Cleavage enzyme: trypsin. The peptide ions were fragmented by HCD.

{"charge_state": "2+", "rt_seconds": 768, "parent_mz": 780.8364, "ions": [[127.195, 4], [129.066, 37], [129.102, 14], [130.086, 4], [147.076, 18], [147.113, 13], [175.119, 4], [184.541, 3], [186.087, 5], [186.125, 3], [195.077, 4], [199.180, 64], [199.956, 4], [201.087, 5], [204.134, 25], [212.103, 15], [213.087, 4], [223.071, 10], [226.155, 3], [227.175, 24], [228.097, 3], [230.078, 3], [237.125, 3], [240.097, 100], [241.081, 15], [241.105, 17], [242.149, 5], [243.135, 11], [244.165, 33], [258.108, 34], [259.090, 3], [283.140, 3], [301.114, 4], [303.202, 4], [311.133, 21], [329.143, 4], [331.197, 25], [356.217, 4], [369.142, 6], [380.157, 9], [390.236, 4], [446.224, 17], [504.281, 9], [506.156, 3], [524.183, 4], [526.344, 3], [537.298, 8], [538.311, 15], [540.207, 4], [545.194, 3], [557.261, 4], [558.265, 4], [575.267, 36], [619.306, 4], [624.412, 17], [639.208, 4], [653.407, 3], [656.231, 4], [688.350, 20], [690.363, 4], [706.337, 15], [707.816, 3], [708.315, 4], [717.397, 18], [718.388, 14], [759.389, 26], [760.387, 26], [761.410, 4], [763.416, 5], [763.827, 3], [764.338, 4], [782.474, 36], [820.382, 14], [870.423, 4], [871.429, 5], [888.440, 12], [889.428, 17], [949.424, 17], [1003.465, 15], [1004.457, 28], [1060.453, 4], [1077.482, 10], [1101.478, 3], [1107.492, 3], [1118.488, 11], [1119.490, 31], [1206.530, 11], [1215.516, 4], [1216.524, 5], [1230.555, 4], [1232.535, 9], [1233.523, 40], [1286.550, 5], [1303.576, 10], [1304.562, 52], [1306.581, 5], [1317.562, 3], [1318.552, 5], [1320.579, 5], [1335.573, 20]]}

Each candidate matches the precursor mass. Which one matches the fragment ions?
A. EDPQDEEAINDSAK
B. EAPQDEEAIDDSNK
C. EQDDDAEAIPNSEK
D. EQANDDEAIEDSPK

D, i.e. EQANDDEAIEDSPK.

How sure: confident
Peak annotations:
- y1, 147.11
- y2, 244.17
- y3, 331.20
- y4, 446.22
- y5, 575.27
- y6, 688.35
- y7, 759.39
- y8, 888.44
- y9, 1003.47
- y10, 1118.49
- y11, 1232.54
- y12, 1303.58
- b2, 258.11
- b3, 329.14
- y1-H2O, 129.10
- y1-NH3, 130.09
- y2-H2O, 226.16
- y5-H2O, 557.26
- y8-H2O, 870.42
- y11-NH3, 1215.52
- y12-NH3, 1286.55
- b2-H2O, 240.10
- b2-NH3, 241.08
- b3-H2O, 311.13
- b5-H2O, 540.21
- internal AND, 301.11
- y11-NH3 iso1, 1216.52